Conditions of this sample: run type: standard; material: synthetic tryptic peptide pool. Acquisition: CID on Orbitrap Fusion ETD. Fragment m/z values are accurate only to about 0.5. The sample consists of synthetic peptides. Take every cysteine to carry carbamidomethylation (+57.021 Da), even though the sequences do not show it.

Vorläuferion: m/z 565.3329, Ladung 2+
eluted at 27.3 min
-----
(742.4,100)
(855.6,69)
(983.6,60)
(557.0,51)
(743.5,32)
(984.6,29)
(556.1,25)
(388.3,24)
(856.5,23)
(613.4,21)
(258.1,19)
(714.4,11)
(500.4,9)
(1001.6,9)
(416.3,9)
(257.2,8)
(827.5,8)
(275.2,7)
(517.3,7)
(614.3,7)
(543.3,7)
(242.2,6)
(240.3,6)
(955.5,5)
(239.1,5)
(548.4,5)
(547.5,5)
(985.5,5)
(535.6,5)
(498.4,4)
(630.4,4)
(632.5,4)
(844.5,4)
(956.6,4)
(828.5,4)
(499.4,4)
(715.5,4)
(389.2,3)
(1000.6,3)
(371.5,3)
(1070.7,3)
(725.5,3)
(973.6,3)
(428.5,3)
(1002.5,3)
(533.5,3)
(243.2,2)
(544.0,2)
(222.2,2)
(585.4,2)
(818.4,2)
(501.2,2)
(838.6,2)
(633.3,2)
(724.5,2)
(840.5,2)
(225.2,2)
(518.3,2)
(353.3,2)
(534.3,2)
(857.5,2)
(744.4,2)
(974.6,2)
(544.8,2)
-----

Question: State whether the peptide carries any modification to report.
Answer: The answer is no.

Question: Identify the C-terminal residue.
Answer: Lysine, written K.

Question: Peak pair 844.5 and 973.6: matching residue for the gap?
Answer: Delta = 129.1; match: glutamate (E) (residue mass 129.0).

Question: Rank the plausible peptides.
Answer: RETLLEIQK
Assignment confidence: 99%

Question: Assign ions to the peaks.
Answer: 742.4 b6, 855.6 b7, 983.6 b8, 743.5 y6, 984.6 b8 M+1, 556.1 precursor-H2O++, 388.3 y3, 856.5 b7 M+1, 613.4 b5, 258.1 a2 or y2-NH3, 714.4 a6, 500.4 b4, 257.2 y2-H2O, 275.2 y2, 517.3 y4, 614.3 b5 M+1, 630.4 y5, 844.5 y7, 389.2 y3 M+1, 973.6 y8, 585.4 a5, 501.2 b4 M+1, 838.6 b7-NH3, 724.5 b6-H2O, 518.3 y4 M+1, 744.4 y6 M+1, 974.6 y8 M+1

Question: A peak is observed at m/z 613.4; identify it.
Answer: Ion b5 is the peak at m/z 613.4: the first 5 residues (RETLL), charge 1+.

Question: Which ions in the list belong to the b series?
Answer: b4, b5, b6, b7 and b8.

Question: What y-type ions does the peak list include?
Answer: y2, y3, y4, y5, y6, y7 and y8.

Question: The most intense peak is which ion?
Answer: m/z 742.4 is identified as b6, representing the first 6 residues (RETLLE), charge 1+.